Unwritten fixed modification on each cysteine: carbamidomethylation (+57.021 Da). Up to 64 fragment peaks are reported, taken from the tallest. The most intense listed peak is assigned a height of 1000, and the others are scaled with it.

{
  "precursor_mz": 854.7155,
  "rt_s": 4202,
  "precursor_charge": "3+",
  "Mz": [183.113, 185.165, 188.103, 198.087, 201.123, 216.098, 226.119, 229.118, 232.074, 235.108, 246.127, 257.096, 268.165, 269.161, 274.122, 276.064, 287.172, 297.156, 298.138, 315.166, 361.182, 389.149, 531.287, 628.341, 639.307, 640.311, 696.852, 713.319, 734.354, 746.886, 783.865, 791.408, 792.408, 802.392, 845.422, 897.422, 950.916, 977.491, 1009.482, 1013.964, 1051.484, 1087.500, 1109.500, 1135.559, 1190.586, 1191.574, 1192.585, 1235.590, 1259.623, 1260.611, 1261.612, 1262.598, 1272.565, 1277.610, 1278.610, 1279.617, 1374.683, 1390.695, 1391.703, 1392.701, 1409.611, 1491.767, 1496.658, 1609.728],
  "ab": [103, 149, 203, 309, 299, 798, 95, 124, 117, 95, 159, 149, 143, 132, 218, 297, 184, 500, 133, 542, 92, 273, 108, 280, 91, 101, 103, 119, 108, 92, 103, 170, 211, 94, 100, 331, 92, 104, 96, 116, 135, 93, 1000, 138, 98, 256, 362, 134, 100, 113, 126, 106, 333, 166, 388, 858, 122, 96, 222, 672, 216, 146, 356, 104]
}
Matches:
* LCDFGSATTISHYPDYSWSAQR	90%
Elemental formula: C113H160N30O37S
Calculated monoisotopic mass: 2561.1281 Da
Explained intensity: 32%
Protein match: Cyclin-G-associated kinase (GAK, O14976)
Species: Homo sapiens
Measured neutral mass: 2561.125 Da
Fragment matches: 198.087 is internal GSA-H2O, 216.098 is internal GSA, 246.127 is a2, 274.122 is b2, 389.149 is b3, 734.354 is y6, 897.422 is y7, 1013.964 is y18++, 1087.500 is y19++, 1109.500 is y9, 1272.565 is y10, 1409.611 is y11, 1496.658 is y12, 1609.728 is y13

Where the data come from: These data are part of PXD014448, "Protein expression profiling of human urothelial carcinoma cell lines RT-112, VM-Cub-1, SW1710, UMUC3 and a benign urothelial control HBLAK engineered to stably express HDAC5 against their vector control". Species of origin: Homo sapiens. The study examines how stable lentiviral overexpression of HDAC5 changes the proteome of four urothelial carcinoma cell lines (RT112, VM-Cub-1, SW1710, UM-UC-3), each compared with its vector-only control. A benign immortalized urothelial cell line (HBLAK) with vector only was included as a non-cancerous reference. Conditions of this sample: strain: RT-112; material: cultured cells; genotype: HDAC5 overexpression (lentiviral); health: urothelial carcinoma; medium: DMEM GlutaMAX with 10% fetal calf serum. Enzyme used for proteolysis: trypsin. Which instrument and fragmentation? Q Exactive and HCD.